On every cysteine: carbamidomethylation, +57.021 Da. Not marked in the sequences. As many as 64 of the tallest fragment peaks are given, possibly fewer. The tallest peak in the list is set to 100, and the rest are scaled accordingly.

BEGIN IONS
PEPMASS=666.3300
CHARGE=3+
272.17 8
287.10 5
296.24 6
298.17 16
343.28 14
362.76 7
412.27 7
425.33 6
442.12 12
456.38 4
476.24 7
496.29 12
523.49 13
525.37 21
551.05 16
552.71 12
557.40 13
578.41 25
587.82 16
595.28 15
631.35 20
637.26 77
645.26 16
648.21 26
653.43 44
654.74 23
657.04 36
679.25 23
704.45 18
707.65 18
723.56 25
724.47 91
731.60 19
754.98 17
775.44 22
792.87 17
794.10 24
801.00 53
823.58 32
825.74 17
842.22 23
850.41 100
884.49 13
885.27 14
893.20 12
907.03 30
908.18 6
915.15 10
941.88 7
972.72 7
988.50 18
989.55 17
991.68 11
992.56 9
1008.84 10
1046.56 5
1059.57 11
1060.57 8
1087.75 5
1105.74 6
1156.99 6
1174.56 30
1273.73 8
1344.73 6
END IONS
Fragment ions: [(298.17, "y2 +IR[Label:13C(6)15N(4)]"), (525.37, "y4 +NL"), (653.43, "y5 +Q"), (724.47, "y6 +A"), (362.76, "y6 2+"), (823.58, "y7 +V"), (412.27, "y7 2+"), (476.24, "y8 2+ +Q"), (578.41, "y10 2+ +FG"), (679.25, "b6"), (1046.56, "b9 +YFG"), (1174.56, "b10 +Q"), (587.82, "b10 2+"), (1273.73, "b11 +V"), (637.26, "b11 2+"), (1344.73, "b12 +A"), (794.10, "b14 2+ +QN"), (850.41, "b15 2+ +L"), (907.03, "b16 2+ +I")]
Rank 1: YSDNAQYFGQVAQNLIR[Label:13C(6)15N(4)]
P(correct): 99%
Alternatives: none found
Monoisotopic mass: 1995.9678 Da | Mass error: +0.2 ppm | Matched intensity: 47% | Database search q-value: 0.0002 | Protein: 5-methyltetrahydrofolate-homocysteine methyltransferase (metH, A0A0H3KAS5) | Species: Staphylococcus aureus | Precursor neutral mass: 1995.968 Da | Residues whose order the peaks leave open: Y1-Q6, F8-G9

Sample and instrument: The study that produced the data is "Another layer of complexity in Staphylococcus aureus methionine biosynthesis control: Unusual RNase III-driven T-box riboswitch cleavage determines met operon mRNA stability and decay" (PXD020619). Taxonomy: Staphylococcus aureus subsp. aureus str. Newman. The sample: strain: Newman; material: cells; medium: chemically defined medium without methionine; treatment: methionine addition after methionine deprivation; dose: 10 mM methionine. Proteolysis was carried out with trypsin. Fragment m/z values are accurate only to about 0.5.